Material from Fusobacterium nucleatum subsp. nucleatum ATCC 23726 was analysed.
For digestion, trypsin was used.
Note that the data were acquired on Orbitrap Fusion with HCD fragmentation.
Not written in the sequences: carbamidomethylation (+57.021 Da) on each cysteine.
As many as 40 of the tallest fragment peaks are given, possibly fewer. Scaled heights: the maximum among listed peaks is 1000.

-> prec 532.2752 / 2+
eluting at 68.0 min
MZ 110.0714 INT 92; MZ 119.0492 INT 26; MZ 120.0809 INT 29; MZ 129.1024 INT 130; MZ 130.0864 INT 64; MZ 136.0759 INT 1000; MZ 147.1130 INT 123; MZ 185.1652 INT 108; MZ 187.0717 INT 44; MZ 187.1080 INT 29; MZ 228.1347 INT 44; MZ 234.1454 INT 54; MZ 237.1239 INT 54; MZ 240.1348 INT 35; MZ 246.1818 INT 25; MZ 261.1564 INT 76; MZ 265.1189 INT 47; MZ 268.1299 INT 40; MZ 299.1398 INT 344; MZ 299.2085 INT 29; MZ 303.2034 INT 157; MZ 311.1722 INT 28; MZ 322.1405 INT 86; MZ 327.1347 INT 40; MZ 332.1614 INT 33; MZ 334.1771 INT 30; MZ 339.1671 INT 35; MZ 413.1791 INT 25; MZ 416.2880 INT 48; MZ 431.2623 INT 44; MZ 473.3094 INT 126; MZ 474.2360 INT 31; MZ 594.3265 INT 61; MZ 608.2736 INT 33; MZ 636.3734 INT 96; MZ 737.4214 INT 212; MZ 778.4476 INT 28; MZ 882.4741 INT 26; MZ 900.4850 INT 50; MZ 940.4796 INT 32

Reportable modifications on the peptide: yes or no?
The answer is no.

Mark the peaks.
129.1024 y1-H2O
130.0864 y1-NH3
136.0759 Y immonium
147.1130 y1
228.1347 int. GIG
237.1239 int. YT-CO
246.1818 y2
265.1189 int. YT
299.1398 a2
303.2034 y3
322.1405 int. TYG
327.1347 b2
334.1771 int. YGI
416.2880 y4
473.3094 y5
636.3734 y6
737.4214 y7
882.4741 y8-H2O
900.4850 y8

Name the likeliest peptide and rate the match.
* YYTYGIGVK - 0.99

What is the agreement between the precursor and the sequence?
Calculation gives m/z 532.2766, hence an error of -2.6 ppm.

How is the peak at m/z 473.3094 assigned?
The annotation at m/z 473.3094 is y5, which stands for the last 5 residues (GIGVK), charge 1+.

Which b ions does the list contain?
b2.

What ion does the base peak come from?
The identity of the m/z 136.0759 peak is Y immonium: the immonium ion of tyrosine.